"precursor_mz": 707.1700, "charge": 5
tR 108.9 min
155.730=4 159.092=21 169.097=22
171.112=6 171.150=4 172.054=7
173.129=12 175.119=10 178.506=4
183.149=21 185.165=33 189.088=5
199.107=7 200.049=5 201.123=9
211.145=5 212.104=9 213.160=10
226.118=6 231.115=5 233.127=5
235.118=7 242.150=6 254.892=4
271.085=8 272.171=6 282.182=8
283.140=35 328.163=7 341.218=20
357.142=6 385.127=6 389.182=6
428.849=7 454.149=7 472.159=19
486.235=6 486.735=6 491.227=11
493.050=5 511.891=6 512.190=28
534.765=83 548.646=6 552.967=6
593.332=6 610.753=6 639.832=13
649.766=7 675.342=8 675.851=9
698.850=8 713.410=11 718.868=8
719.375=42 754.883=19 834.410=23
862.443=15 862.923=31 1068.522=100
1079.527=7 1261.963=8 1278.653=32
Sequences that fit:
  VIQAQTAFSANPANPAILSEASAPIPHDGNLYPR as its M+1 isotope (good, 90%)
PTMs: none | Calculated monoisotopic mass: 3529.7954 Da | Backbone bonds with an ion: 10 of 33 | Protein match: Syntenin-1 (SDCBP, O00560) | Location: 15-48 | Taxon: Homo sapiens
Identified fragments:
| m/z | ion |
|---|---|
| 175.119 | y1 |
| 272.171 | y2 |
| 834.410 | y7 |
| 486.235 | y8++ |
| 1068.522 | y9 |
| 534.765 | y9++ |
| 1278.653 | y11 |
| 639.832 | y11++ |
| 718.868 | y13++ |
| 862.443 | y25+++ |
| 213.160 | b2 |
| 341.218 | b3 |
| 185.165 | a2 |
| 169.097 | internal PA |
| 173.129 | internal LS-CO |
| 183.149 | internal PI-CO |
| 201.123 | internal LS |
| 211.145 | internal PI |
| 212.104 | internal NP |
| 235.118 | internal PH |
| 242.150 | internal IQ |
| 282.182 | internal PAI |
| 283.140 | internal ANP |
| 328.163 | internal QAQ |
| 486.735 | y8++ 13C |
| 719.375 | y13++ 13C |

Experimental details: The sample derives from Homo sapiens. Sample conditions: material: monocyte culture supernatant (secretome); method: SDS-PAGE in-gel digest, nanoLC-MS/MS Q Exactive HCD, label-free. Proteins were cut into peptides with trypsin. Peptides were fragmented with HCD.